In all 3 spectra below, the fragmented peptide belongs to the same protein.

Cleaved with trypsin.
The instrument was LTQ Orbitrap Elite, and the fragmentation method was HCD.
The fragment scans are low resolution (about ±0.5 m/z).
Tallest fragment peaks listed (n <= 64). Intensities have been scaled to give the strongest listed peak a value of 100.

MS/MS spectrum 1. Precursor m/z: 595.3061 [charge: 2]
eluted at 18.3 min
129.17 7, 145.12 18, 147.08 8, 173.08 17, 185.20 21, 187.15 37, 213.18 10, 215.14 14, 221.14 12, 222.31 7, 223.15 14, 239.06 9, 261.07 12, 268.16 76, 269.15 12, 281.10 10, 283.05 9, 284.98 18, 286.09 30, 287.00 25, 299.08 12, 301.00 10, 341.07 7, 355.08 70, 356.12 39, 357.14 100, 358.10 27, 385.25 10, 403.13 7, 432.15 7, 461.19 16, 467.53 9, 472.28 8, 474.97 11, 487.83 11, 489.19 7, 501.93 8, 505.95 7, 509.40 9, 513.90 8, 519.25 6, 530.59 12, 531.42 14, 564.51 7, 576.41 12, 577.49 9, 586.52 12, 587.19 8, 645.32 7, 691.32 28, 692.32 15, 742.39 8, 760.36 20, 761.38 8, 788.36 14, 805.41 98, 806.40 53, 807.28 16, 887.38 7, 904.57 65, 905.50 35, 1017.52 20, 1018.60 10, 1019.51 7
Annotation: y(1) 147.08; y(2) 261.07; y(4) 461.19; y(5) 576.41; y(6) 691.32; y(7) 805.41; y(7)^2 403.13; y(8) 904.57; y(9) 1017.52; y(9)^2 509.40; b(2) 173.08; b(3) 286.09; b(4) 385.25; y(1)-H2O 129.17; y(8)-NH3 887.38; b(3)-H2O 268.16; a(2) 145.12; y(7)-NH3 or a(8) 788.36; parent-H2O^2 586.52; y(6) 13C 692.32; y(7) 13C 806.40; y(8) 13C 905.50; y(9) 13C 1018.60
Assignment: ATLVNDDSLNK (0.99)

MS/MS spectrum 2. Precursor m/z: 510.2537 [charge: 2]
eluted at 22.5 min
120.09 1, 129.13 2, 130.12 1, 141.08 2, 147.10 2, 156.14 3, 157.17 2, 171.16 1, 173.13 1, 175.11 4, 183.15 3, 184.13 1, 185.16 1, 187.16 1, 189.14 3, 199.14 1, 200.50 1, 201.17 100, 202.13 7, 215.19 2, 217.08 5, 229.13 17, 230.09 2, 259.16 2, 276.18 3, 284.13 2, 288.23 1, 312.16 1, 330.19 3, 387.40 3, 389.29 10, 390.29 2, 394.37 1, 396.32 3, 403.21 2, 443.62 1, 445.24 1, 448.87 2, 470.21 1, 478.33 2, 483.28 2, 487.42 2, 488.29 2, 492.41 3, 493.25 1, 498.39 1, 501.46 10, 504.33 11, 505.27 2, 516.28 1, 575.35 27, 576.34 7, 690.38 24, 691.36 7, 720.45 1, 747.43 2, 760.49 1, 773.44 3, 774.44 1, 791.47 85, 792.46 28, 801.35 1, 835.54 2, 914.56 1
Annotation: y(1) 175.11; y(2) 276.18; y(3) 389.29; y(4) 504.33; y(5) 575.35; y(6) 690.38; y(7) 791.47; y(7)^2 396.32; b(2) 229.13; b(3) 330.19; y(7)-H2O 773.44; y(7)-H2O^2 387.40; a(2) 201.17; parent-H2O^2 501.46; y(3) 13C 390.29; y(4) 13C 505.27; y(5) 13C 576.34; y(6) 13C 691.36; y(7) 13C 792.46
Assignment: DITDADLTR (0.99)

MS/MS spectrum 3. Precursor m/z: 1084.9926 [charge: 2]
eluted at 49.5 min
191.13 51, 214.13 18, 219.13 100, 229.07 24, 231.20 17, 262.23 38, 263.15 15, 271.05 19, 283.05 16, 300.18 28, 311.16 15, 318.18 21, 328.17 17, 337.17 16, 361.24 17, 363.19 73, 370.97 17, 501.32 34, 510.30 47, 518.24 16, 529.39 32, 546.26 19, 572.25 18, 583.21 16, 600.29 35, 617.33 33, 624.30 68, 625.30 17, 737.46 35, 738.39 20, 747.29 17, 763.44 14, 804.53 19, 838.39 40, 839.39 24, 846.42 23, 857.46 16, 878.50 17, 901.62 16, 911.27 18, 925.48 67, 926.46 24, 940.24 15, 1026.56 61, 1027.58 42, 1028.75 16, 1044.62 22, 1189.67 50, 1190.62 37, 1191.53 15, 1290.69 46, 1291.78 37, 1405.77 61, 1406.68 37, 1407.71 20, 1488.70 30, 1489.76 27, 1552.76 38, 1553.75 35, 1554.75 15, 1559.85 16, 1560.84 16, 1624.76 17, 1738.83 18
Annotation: y(2) 262.23; y(3) 363.19; y(4) 510.30; y(5) 624.30; y(6) 737.46; y(7) 838.39; y(8) 925.48; y(9) 1026.56; y(10) 1189.67; y(11) 1290.69; y(12) 1405.77; y(13) 1552.76; b(2) 219.13; b(3) 318.18; b(5) 546.26; b(6) 617.33; b(3)-H2O 300.18; b(6)-NH3 600.29; b(7)-NH3 747.29; a(2) 191.13; a(5) 518.24; y(5) 13C 625.30; y(6) 13C 738.39; y(7) 13C 839.39; y(9) 13C 1027.58; y(10) 13C 1190.62; y(11) 13C 1291.78; y(12) 13C 1406.68; y(13) 13C 1553.75
Assignment: AFVNNAM[Oxidation]DTYTSTLNFTDK (0.99)

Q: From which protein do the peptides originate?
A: SLH domain-containing protein (Ccel_3398, B8I1Q1, Ruminiclostridium cellulolyticum).

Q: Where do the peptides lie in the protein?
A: DITDADLTR (171-179), ATLVNDDSLNK (593-603), AFVNNAMDTYTSTLNFTDK (628-646).

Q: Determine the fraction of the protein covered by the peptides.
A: 39 out of 974 residues (4%).